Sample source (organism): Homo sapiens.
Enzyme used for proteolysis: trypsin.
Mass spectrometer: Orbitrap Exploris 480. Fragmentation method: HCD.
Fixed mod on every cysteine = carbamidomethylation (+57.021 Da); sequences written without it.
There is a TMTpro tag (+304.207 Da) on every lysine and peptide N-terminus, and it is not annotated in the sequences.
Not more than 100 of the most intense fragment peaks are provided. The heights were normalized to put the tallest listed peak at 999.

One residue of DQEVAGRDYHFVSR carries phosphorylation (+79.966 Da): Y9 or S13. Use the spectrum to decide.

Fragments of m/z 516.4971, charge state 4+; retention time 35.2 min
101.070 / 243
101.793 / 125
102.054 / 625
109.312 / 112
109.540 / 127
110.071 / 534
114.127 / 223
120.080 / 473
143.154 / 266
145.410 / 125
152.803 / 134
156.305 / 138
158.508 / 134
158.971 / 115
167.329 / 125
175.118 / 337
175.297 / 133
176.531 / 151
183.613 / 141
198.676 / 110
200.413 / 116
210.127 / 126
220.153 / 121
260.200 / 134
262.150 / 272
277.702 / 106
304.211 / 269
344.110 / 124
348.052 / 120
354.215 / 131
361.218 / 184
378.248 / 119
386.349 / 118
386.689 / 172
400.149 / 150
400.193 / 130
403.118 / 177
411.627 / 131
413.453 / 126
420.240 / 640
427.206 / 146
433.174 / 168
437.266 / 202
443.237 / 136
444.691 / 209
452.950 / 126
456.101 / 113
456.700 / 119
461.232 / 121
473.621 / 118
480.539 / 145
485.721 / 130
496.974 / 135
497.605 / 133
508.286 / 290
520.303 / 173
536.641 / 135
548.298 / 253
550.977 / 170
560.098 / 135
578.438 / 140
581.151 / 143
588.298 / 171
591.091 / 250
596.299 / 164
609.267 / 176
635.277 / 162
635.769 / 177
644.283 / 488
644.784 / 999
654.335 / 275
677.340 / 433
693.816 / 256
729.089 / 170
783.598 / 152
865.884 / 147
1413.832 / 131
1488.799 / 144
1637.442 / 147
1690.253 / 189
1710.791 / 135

Y9 accounts for y2 at 262.150, y3 at 361.218 and y4 at 508.286, which S13 cannot do. The modification is placed on Y9, which gives DQEVAGRDY(ph)HFVSR.

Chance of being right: 99%
Matched peaks:
mz,ion
175.118,y1
262.150,y2
361.218,y3
508.286,y4
444.691,y6(2+)
644.283,y10(2+)
693.816,y11(2+)
420.240,b1
548.298,b2
677.340,b3
588.298,b8(2+)
635.277,y10-H2O(2+)
635.769,y10-NH3(2+)
520.303,a2
400.193,int(AGRD)
101.070,Q immonium
102.054,E immonium
110.071,H immonium
120.080,F immonium